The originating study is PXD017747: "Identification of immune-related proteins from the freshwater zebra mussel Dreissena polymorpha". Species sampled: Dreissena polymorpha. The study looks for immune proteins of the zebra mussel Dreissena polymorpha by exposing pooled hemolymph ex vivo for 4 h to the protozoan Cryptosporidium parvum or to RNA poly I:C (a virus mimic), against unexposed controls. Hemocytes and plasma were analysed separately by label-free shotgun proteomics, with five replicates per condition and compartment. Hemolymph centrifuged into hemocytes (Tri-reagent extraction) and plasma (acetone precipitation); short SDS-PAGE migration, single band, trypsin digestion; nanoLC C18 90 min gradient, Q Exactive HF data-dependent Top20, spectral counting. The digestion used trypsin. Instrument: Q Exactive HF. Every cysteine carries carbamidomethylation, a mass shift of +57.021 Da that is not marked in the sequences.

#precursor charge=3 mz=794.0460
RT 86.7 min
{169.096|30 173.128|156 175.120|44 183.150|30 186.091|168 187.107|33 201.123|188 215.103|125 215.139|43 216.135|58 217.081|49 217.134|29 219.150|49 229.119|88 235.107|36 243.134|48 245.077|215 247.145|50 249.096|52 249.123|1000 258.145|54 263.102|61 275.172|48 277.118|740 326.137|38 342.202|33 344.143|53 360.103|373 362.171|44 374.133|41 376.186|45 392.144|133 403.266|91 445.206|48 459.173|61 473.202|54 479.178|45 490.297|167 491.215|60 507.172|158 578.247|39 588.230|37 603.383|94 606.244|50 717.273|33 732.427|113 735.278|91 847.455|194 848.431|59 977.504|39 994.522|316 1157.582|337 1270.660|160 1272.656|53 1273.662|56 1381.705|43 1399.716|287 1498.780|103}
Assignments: y2 275.172, y3 403.266, y4 490.297, y5 603.383, y6 732.427, y7 847.455, y8 994.522, y9 1157.582, y10 1270.660, y11 1399.716, y12 1498.780, b2 277.118, b3 376.186, b4 491.215, b6 735.278, y2-NH3 258.145, y8-NH3 977.504, y11-H2O 1381.705, b4-H2O 473.202, b6-H2O 717.273, a2 249.123, int LS-CO 173.128, int VD-CO 187.107, int LS 201.123, int VD 215.103, int EL-CO 215.139, int SK 216.135, int DE-CO 217.081, int FV-CO 219.150, int EV 229.119, int DF-CO 235.107, int EL 243.134, int DE 245.077, int FV 247.145, int DF 263.102, int EVD-H2O 326.137, int VEL 342.202, int EVD 344.143, int DED 360.103, int DFV 362.171, int EDF-H2O 374.133, int EDF 392.144, int VDED 459.173, int DEDF 507.172
Ranked matches:
1. FEVDEDFVELYFDELSKQK - firm, 99%
Explained intensity: 89%; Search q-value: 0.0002; Measured neutral mass: 2379.116 Da; Residues whose order the peaks leave open: F1-E2, E5-D6, Q18-K19